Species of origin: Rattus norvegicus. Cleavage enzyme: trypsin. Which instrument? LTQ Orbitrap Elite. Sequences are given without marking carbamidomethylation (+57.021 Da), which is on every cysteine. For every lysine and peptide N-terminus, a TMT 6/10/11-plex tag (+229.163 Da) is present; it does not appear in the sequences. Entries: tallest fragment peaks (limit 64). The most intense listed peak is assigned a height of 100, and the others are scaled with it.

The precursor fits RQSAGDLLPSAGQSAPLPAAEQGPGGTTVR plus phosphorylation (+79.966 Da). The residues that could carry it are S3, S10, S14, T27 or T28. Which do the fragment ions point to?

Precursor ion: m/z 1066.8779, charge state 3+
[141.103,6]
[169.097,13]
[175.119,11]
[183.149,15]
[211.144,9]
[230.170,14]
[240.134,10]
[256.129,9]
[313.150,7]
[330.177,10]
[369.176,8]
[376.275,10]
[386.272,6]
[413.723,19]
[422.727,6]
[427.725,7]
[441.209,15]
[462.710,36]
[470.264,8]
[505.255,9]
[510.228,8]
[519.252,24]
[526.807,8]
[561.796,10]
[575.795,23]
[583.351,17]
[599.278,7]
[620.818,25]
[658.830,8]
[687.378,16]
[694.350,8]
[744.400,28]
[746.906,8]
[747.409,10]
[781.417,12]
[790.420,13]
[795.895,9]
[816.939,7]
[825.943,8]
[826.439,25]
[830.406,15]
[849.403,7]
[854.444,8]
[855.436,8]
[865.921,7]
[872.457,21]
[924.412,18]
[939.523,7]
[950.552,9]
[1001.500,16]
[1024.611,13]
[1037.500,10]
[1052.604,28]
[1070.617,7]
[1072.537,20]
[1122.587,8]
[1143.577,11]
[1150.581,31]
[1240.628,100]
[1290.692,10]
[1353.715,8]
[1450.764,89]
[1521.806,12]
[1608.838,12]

The ion evidence from b6++ at 462.710, b7++ at 519.252 and b8 at 1150.581 matches a modified S3 and not a modification on S10. For b6++ at 462.710, b7++ at 519.252 and b8 at 1150.581, S3 gives a match and placement on S14 gives none. The observation of b6++ at 462.710, y13 at 1240.628 and y15 at 1450.764 is consistent with S3 and inconsistent with T27. Site = S3; peptide = RQS[Phospho]AGDLLPSAGQSAPLPAAEQGPGGTTVR.

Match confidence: firm, 99%
Labelled peaks:
- 141.103: int(AP-CO)
- 169.097: int(AP)
- 175.119: y1
- 183.149: int(LP-CO)
- 211.144: int(LP)
- 230.170: intact tag
- 240.134: int(PAA)
- 256.129: int(PSA)
- 313.150: int(PSAG)
- 369.176: int(PAAE)
- 386.272: b1
- 413.723: b6-H3PO4++
- 427.725: y9-H2O++
- 441.209: int(PSAGQ)
- 462.710: b6++
- 470.264: b7-H3PO4++
- 519.252: b7++
- 526.807: b8-H3PO4++
- 575.795: b8++
- 583.351: b3-H3PO4
- 620.818: y13++
- 658.830: b10-H2O++
- 687.378: y7
- 694.350: b11-H2O++
- 744.400: y8
- 746.906: b13-H3PO4++
- 747.409: b13-H3PO4++ 13C
- 790.420: b14-H3PO4++
- 795.895: b13++
- 825.943: b15-H3PO4++
- 826.439: b6-H3PO4
- 830.406: b14-H2O++
- 854.444: y9-H2O
- 855.436: y9-NH3
- 865.921: b15-H2O++
- 872.457: y9
- 924.412: b6
- 939.523: b7-H3PO4
- 1001.500: y10
- 1037.500: b7
- 1052.604: b8-H3PO4
- 1072.537: y11
- 1122.587: a8
- 1143.577: y12
- 1150.581: b8
- 1240.628: y13
- 1353.715: y14
- 1450.764: y15
- 1521.806: y16
- 1608.838: y17